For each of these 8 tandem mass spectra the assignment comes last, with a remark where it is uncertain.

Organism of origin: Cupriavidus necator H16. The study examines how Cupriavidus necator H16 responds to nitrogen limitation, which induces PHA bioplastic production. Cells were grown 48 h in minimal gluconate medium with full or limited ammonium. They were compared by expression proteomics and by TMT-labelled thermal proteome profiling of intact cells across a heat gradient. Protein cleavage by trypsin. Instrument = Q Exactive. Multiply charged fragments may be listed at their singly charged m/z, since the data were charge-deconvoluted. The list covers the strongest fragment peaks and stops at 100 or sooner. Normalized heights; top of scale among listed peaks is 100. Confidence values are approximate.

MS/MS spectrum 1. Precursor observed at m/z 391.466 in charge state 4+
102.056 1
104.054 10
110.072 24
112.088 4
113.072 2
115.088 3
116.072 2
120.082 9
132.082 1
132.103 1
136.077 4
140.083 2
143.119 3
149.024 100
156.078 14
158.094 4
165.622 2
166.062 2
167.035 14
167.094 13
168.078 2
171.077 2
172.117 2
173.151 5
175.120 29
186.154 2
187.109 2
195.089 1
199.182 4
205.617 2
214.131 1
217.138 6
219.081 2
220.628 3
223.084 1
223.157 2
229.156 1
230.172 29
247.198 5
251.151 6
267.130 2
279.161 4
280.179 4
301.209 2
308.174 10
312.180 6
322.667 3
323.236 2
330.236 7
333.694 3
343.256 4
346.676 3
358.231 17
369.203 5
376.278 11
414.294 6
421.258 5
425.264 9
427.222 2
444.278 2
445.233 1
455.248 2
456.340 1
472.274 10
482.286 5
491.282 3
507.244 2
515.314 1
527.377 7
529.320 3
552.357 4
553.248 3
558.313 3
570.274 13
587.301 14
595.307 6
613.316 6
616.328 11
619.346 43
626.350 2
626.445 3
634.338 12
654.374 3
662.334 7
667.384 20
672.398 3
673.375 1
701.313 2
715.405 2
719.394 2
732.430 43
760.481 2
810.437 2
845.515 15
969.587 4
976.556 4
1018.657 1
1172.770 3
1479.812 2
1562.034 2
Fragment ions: y1 175.12 | y2 312.18 | y3 425.26 | y4 619.35 | y5 732.43 | y6 845.52 | y7 976.56 | b1 358.23 | b2 472.27 | b3 587.30 | y1-NH3 158.09 | y5-NH3 715.41 | b2-NH3 455.25 | b3-NH3 570.27 | b4-NH3 701.31 | a1 330.24 | a2 444.28 | ILH(cam) internal 421.26 | H(cam)LH internal 445.23 | Imm-M 104.05 | Imm-H 110.07 | Imm-R-NH3 112.09 | intact tag 230.17
Ranked matches:
#1 (tmt)-QNDMILH(cam)LHR | 50%
#2 (tmt)-QNDMILHLH(cam)R | 25%
Same sequence; the site is what is uncertain.

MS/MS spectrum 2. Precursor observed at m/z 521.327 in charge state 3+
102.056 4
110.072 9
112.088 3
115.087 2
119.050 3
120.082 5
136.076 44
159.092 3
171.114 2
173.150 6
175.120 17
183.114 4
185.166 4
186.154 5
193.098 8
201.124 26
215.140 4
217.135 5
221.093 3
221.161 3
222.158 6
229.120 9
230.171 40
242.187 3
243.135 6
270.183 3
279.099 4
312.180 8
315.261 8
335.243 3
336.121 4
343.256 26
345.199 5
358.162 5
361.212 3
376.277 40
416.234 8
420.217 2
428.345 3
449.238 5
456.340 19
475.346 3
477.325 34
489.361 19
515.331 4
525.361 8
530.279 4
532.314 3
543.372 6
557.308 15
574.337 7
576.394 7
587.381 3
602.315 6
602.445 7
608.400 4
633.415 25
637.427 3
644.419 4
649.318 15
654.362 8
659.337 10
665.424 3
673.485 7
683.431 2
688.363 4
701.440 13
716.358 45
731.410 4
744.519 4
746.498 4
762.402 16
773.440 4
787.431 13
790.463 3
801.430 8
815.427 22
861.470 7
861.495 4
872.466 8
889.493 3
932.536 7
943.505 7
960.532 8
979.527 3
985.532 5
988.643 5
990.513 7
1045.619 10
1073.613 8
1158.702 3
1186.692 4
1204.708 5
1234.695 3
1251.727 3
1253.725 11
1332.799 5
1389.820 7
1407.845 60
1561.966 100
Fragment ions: y1 376.28 | y2 489.36 | y3 602.45 | y4 673.49 | y5 744.52 | y7 988.64 | b1 361.21 | b3 574.34 | b6 889.49 | b7 960.53 | b8 1073.61 | b9 1186.69 | b3-NH3 557.31 | b4-NH3 654.36 | b5-NH3 801.43 | b6-NH3 872.47 | b7-NH3 943.51 | a6 861.50 | a7 932.54 | a8 1045.62 | a9 1158.70 | precursor 1561.97 | Imm-R-NH3 112.09 | Imm-F 120.08 | intact tag 230.17
Ranked matches:
#1 (tmt)-MGRPFAAILK(tmt) | 99%

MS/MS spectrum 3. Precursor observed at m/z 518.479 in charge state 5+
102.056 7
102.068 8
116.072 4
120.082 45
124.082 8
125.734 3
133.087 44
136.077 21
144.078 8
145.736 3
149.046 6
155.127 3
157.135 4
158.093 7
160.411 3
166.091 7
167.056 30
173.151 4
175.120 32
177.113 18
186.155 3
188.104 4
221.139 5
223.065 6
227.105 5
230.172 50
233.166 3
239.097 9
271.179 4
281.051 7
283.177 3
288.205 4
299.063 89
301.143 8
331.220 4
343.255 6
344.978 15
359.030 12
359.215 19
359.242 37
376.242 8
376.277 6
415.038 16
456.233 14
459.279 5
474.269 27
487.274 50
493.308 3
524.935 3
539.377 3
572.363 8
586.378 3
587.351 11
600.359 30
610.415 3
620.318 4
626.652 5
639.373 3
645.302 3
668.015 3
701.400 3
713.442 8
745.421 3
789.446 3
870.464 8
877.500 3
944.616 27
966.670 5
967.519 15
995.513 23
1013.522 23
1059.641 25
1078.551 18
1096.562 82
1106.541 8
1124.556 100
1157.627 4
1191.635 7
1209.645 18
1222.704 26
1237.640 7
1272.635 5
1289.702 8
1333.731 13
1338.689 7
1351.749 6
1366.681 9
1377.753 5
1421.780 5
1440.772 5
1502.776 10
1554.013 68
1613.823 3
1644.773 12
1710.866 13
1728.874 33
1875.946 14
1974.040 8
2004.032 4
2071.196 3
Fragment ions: y1 175.12 | y2 288.21 | y3 359.24 | y4 474.27 | y5 587.35 | y6 944.62 | y7 1059.64 | y8 1222.70 | y9 1351.75 | y12 1728.87 | y13 1875.95 | b1 359.22 | b2 487.27 | b3 600.36 | b4 713.44 | b7 1124.56 | b8 1237.64 | b9 1366.68 | b11 1644.77 | y1-NH3 158.09 | y2-NH3 271.18 | y9-H2O 1333.73 | y11-H2O 1613.82 | y12-H2O 1710.87 | b7-H2O 1106.54 | a1 331.22 | a2 459.28 | a3 572.36 | a7 1096.56 | a8 1209.65 | a9 1338.69 | DK(tmt)I internal 586.38 | Imm-E 102.06 | Imm-F 120.08 | Imm-Y 136.08 | intact tag 230.17
Ranked matches:
#1 (tmt)-EQIIFPEIEYDK(tmt)IDALR and a calcium ion in place of two protons (+37.947 Da), position not fixed by the fragments | 90%

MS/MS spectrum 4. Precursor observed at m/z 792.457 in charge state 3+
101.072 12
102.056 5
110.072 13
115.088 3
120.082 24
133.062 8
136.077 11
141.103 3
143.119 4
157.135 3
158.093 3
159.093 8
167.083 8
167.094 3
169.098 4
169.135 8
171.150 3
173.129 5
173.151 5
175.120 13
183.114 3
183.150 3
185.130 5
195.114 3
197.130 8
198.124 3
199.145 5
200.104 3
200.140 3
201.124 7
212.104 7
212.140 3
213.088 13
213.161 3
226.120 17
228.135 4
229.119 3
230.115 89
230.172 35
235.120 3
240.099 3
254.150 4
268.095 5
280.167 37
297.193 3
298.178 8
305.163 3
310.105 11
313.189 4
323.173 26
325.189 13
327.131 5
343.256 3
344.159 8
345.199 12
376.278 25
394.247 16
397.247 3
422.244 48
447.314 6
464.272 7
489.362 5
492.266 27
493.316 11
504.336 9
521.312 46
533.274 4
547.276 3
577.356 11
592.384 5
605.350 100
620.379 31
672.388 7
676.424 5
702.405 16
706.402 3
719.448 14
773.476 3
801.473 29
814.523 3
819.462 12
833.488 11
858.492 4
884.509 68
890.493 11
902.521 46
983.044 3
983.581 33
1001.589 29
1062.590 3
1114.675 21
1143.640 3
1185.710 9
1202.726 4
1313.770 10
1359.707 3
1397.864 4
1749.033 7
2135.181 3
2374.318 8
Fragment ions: y1 133.06 | y2 230.12 | y3 344.16 | y10 1062.59 | b1 345.20 | b2 492.27 | b3 605.35 | b4 702.41 | b5 801.47 | b6 902.52 | b7 1001.59 | b8 1114.68 | b9 1185.71 | b10 1313.77 | y2-H2O 212.10 | y2-NH3 213.09 | y3-NH3 327.13 | b6-H2O 884.51 | b7-H2O 983.58 | a2 464.27 | a3 577.36 | a5 773.48 | IA-CO internal 157.14 | PV-CO internal 169.14 | VV-CO internal 171.15 | VT-CO internal 173.13 | VT-H2O internal 183.11 | IA internal 185.13 | PP internal 195.11 | PV internal 197.13 | QP-CO internal 198.12 | VV internal 199.15 | AQ internal 200.10 | QV-CO internal 200.14 | VT internal 201.12 | VI internal 213.16 | QP internal 226.12 | QV internal 228.14 | PVT-H2O internal 280.17 | PVT internal 298.18 | IAQ internal 313.19 | QPP internal 323.17 | PQV internal 325.19 | PVTV internal 397.25 | PPQV internal 422.24 | PPQVV internal 521.31 | PPQVVV internal 620.38 | Imm-Q 101.07 | Imm-F 120.08 | intact tag 230.17
Ranked matches:
#1 (tmt)-DFIPVTVIAQPPQVVVVNPN | 99%

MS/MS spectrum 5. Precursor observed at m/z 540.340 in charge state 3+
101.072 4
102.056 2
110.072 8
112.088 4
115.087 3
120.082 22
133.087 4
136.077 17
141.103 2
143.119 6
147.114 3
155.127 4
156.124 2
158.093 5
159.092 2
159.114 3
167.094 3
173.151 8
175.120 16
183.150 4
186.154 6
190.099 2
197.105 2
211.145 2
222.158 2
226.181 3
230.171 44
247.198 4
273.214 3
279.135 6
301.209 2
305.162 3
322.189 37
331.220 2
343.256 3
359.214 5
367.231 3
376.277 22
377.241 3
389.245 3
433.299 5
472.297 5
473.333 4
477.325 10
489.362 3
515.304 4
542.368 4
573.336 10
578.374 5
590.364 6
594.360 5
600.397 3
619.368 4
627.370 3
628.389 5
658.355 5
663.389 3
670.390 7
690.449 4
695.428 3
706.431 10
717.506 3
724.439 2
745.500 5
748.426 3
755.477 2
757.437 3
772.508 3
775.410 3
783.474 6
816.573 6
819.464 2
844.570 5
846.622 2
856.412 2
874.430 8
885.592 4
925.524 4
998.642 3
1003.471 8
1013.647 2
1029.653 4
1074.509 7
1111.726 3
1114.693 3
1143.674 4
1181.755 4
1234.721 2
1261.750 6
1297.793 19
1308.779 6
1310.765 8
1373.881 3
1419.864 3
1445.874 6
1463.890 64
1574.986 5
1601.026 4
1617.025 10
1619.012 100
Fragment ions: y1 376.28 | y2 477.33 | y3 578.37 | y5 706.43 | y8 1029.65 | b1 377.24 | b3 590.36 | b3-NH3 573.34 | b4-NH3 670.39 | b5-NH3 783.47 | precursor 1619.01 | Imm-R-NH3 112.09 | Imm-F 120.08 | intact tag 230.17
Ranked matches:
#1 (tmt)-FGRPLLGATTK(tmt) | 80%

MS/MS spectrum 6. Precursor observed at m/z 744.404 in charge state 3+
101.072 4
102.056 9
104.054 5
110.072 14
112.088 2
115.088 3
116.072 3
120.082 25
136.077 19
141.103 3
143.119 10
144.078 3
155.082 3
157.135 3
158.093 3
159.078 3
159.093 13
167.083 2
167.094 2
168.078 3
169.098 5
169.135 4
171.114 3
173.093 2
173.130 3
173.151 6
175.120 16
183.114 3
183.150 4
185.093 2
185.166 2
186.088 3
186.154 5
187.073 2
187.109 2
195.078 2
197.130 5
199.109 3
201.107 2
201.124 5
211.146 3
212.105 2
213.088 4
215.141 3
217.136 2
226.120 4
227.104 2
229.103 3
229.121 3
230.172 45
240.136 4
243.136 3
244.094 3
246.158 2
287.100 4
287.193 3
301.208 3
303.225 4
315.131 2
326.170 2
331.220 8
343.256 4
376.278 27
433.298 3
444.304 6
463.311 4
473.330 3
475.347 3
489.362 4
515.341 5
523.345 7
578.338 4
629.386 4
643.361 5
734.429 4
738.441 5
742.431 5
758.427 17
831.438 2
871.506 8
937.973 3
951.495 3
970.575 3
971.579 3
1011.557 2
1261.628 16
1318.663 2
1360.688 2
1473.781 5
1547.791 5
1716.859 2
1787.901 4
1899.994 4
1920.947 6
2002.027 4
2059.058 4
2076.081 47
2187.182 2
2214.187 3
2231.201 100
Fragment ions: none made
Ranked matches: unassigned

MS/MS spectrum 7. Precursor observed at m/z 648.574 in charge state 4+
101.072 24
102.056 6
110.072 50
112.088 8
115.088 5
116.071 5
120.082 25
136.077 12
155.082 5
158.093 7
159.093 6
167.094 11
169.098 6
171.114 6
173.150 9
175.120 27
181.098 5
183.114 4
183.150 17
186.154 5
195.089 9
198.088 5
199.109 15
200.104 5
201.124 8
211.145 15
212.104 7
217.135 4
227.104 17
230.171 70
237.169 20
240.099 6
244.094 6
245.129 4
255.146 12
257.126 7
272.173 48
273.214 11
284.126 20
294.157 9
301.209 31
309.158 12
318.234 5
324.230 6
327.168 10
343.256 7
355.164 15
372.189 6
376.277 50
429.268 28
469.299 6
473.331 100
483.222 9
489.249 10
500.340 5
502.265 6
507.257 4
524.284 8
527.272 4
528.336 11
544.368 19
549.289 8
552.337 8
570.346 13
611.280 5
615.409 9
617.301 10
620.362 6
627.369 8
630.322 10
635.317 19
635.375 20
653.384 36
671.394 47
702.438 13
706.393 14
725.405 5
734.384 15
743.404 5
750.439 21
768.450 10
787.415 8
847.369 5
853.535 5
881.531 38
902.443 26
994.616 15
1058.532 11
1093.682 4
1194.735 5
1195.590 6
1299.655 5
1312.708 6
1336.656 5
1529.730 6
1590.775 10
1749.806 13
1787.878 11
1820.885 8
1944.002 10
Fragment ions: none made
Ranked matches: no reliable match

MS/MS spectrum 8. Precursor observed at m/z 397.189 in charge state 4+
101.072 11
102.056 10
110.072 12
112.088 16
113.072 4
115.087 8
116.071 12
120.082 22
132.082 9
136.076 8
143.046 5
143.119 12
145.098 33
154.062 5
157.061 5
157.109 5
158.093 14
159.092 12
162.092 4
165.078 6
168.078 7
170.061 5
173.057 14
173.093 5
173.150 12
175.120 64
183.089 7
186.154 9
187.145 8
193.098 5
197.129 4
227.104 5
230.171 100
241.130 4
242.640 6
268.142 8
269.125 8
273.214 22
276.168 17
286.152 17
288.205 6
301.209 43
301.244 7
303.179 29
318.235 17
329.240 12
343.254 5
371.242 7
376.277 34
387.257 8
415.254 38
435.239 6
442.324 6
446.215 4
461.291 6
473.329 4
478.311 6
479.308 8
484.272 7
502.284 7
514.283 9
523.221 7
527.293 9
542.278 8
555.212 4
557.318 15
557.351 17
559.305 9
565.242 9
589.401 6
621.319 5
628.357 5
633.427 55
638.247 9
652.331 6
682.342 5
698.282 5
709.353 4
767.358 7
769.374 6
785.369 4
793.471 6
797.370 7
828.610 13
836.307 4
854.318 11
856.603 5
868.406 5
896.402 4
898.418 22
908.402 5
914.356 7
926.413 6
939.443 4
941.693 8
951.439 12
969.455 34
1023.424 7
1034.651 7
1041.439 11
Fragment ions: y1 175.12 | y2 303.18 | y7 914.36 | b1 301.21 | b2 415.25 | b3 502.28 | b4 559.31 | b7 926.41 | b8 1041.44 | y1-H2O 157.11 | y1-NH3 158.09 | y2-NH3 286.15 | y4-H2O 527.29 | b3-H2O 484.27 | b4-NH3 542.28 | b7-H2O 908.40 | b8-H2O 1023.42 | a1 273.21 | a2 387.26 | a7 898.42 | Imm-Q 101.07 | Imm-E 102.06 | Imm-R-NH3 112.09 | intact tag 230.17
Ranked matches:
#1 (tmt)-ANSGLSEDEIQR and a calcium ion in place of two protons (+37.947 Da), position not fixed by the fragments | 90%